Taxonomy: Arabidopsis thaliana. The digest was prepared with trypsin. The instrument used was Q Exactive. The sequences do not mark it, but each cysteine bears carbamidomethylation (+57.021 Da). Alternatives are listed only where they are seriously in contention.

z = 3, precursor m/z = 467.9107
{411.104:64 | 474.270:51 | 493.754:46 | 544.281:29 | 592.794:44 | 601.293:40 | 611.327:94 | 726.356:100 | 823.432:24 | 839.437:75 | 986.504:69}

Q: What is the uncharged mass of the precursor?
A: 1400.710 Da, found by subtracting 1.00728 from the m/z and multiplying the difference by 3.

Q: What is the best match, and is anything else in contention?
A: SINTFIDHGIER - 0.99

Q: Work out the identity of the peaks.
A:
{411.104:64 [unknown] | 474.270:51 [y4] | 493.754:46 [y8(2+)] | 544.281:29 [y9(2+)] | 592.794:44 [y10-NH3(2+)] | 601.293:40 [y10(2+)] | 611.327:94 [y5] | 726.356:100 [y6] | 823.432:24 [unknown] | 839.437:75 [y7] | 986.504:69 [y8]}